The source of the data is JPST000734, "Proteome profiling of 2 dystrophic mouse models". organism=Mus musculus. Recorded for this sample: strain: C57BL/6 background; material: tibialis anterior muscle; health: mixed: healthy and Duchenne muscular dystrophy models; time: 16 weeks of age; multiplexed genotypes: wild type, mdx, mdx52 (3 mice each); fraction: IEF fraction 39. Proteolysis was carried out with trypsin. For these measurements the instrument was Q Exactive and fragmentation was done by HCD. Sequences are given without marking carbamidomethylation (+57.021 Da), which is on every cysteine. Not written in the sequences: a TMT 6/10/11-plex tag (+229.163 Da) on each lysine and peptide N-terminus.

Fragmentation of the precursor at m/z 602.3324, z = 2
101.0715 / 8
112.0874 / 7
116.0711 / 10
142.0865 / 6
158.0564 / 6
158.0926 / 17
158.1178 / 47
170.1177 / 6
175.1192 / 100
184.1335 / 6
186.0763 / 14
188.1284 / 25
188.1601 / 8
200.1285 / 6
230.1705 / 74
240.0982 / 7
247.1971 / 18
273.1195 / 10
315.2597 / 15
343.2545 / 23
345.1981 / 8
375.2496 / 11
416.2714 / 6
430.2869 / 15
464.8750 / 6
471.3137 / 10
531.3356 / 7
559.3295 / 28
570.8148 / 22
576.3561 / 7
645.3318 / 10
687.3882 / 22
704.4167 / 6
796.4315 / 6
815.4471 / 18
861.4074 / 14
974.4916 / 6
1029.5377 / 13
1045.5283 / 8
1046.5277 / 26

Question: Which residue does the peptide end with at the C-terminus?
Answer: Arginine, R.

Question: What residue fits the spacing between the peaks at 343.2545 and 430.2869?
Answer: The match is serine (S): gap 87.0324, residue mass 87.0320.

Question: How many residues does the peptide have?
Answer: Residues: 8.

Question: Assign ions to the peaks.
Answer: 175.1192 y1 +R, 645.3318 y5, 861.4074 y7 +SE, 343.2545 b1 +L, 430.2869 b2 +S, 559.3295 b3 +E, 687.3882 b4 +Q, 815.4471 b5 +Q, 1029.5377 b7 +VD, 158.0926 y1-NH3, 273.1195 y2-NH3, 315.2597 a1, 531.3356 a3, 101.0715 imm Q, 112.0874 imm R-NH3, 230.1705 intact tag

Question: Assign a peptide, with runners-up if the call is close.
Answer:
* LSEQQVDR (0.99)

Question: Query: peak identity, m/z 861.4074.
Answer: The annotation at m/z 861.4074 is y7, which stands for the last 7 residues (SEQQVDR), charge 1+.

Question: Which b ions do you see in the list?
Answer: b1, b2, b3, b4, b5 and b7.

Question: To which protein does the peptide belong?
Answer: Caspase recruitment domain-containing protein 19 (Card19, Q9D1I2), residues 23 to 30.

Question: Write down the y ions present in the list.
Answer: y1, y5 and y7.